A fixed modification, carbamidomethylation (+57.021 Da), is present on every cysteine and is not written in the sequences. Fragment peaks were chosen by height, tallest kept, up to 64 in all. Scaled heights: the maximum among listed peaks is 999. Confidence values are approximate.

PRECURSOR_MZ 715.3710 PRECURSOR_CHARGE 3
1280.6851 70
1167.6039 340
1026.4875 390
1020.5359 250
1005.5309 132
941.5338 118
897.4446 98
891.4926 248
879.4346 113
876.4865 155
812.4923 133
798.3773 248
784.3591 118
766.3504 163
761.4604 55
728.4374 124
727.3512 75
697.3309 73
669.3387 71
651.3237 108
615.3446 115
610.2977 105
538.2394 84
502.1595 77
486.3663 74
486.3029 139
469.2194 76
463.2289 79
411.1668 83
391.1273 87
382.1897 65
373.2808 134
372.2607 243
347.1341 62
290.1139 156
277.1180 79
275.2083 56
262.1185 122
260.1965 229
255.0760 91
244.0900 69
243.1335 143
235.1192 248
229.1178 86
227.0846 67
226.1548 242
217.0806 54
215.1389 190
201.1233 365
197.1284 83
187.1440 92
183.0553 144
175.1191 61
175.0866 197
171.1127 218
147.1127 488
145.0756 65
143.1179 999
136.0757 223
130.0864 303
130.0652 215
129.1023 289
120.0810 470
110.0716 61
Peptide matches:
  DIPHFSSLELEDQM[Oxidation]LLIK, probability 0.99
Modifications: oxidation on M14 | Formula: C96H154N22O31S | Theoretical neutral mass: 2143.0871 Da | Error: +1.9 ppm | Residues the ladder does not order: D1-I2, P3-H4, Q13-M14
Peak identities:
- 147.1127: y1
- 120.0810: imm F
- 1026.4875: b9
- 201.1233: a2
- 130.0864: y1-NH3
- 129.1023: y1-H2O
- 260.1965: y2
- 766.3504: b7-H2O
- 876.4865: y7
- 373.2808: y3
- 812.4923: y7-CH4SO
- 1005.5309: y8
- 784.3591: b7
- 941.5338: y8-CH4SO
- 879.4346: b8-H2O
- 610.2977: b5
- 897.4446: b8
- 187.1440: y3²⁺
- 391.1273: internal DQM[Oxidation]
- 229.1178: b2
- 463.2289: b4
- 469.2194: internal PHFS
- 486.3663: y4
- 697.3309: b6
- 669.3387: a6
- 382.1897: internal PHF
- 110.0716: imm H
- 761.4604: y6

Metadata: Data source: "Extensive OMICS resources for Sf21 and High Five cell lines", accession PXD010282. Species in the dataset: Spodoptera frugiperda and Trichoplusia ni. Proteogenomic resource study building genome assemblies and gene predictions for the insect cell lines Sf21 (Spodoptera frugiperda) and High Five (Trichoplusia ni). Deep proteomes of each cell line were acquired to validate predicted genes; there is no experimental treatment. Digest: trypsin. Fragment peaks have been charge-reduced to 1+ wherever their charge could be determined.